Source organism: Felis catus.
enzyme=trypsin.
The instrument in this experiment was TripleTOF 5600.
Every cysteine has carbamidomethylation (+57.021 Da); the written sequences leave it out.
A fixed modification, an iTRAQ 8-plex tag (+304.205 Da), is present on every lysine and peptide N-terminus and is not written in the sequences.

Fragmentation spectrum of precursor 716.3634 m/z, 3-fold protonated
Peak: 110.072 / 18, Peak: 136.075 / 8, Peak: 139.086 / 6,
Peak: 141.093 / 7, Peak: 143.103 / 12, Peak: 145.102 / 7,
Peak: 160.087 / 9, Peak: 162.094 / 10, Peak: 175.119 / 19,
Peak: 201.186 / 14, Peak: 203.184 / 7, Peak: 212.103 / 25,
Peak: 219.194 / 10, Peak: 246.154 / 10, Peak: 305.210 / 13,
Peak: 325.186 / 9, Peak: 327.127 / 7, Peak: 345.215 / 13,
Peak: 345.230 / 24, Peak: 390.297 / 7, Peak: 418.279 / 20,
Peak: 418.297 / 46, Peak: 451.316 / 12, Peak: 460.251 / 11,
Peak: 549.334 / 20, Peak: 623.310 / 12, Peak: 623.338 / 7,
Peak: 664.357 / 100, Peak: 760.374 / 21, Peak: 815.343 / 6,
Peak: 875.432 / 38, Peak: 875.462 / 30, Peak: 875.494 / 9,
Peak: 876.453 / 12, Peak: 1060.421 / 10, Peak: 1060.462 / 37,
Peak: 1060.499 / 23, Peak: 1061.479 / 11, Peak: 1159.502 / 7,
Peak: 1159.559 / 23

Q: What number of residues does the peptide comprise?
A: It contains 16 residues.

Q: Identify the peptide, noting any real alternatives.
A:
1) IMDPNIVGNEHYDVAR [very high, 99%]

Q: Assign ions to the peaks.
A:
110.072: imm(H)
136.075: imm(Y)
175.119: y1
212.103: int PN
246.154: y2
305.210: whole tag
325.186: int PNI
345.230: y3
390.297: a1
418.297: b1
460.251: y4
549.334: b2
623.310: y5
664.357: b3
760.374: y6
875.462: b5
1060.499: y9
1159.559: y10